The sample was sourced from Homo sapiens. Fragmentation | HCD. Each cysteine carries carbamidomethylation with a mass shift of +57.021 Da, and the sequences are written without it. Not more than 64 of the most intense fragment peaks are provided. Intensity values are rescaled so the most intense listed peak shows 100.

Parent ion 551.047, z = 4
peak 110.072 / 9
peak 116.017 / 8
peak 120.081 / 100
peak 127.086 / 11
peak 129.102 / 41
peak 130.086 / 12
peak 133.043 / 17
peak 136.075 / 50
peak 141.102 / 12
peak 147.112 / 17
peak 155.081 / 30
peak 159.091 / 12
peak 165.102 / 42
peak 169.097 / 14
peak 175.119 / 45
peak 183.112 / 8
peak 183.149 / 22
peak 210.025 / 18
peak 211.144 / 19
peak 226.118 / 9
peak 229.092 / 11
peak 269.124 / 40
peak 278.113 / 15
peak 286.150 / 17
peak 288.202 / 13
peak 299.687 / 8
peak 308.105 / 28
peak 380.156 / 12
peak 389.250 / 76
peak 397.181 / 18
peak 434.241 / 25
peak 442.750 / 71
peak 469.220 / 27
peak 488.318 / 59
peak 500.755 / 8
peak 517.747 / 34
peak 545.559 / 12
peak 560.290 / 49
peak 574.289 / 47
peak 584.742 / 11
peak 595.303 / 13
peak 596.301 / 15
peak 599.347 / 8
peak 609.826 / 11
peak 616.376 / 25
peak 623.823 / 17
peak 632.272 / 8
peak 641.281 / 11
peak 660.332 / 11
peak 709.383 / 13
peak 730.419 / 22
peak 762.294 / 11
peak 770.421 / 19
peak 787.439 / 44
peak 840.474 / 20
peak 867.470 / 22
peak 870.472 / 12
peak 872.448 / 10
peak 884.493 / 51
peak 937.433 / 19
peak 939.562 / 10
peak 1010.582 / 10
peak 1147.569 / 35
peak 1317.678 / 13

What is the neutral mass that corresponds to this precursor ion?
2200.159 Da [(m/z − 1.00728) × 4].

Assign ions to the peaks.
175.119 -> y1, 288.202 -> y2, 389.250 -> y3, 488.318 -> y4, 616.376 -> y5, 730.419 -> y6, 787.439 -> y7, 884.493 -> y8, 442.750 -> y8++, 308.105 -> b2, 937.433 -> b8, 469.220 -> b8++, 517.747 -> b9++, 1147.569 -> b10, 574.289 -> b10++, 623.823 -> b11++, 1317.678 -> b12, 599.347 -> y5-NH3, 299.687 -> y5-H2O++, 770.421 -> y7-NH3, 867.470 -> y8-NH3, 434.241 -> y8-NH3++, 127.086 -> internal PG-CO, 141.102 -> internal PA-CO, 155.081 -> internal PG, 169.097 -> internal PA, 183.149 -> internal PL-CO, 211.144 -> internal PL, 226.118 -> internal APG, 269.124 -> internal PGN, 397.181 -> internal PGNQ, 120.081 -> imm. F, 133.043 -> imm. C(cam)

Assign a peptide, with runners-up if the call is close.
FCGTFRPAPLVAPGNQVTLR (high, 99%)

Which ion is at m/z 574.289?
m/z 574.289 is identified as b10++, representing the first 10 residues (FCGTFRPAPL), charge 2+.

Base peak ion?
That peak, m/z 120.081, is imm. F: the immonium ion of phenylalanine.

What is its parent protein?
Procollagen C-endopeptidase enhancer 1 (PCOLCE, Q15113), residues 111 to 130.

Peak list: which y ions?
y1, y2, y3, y4, y5, y6, y7 and y8.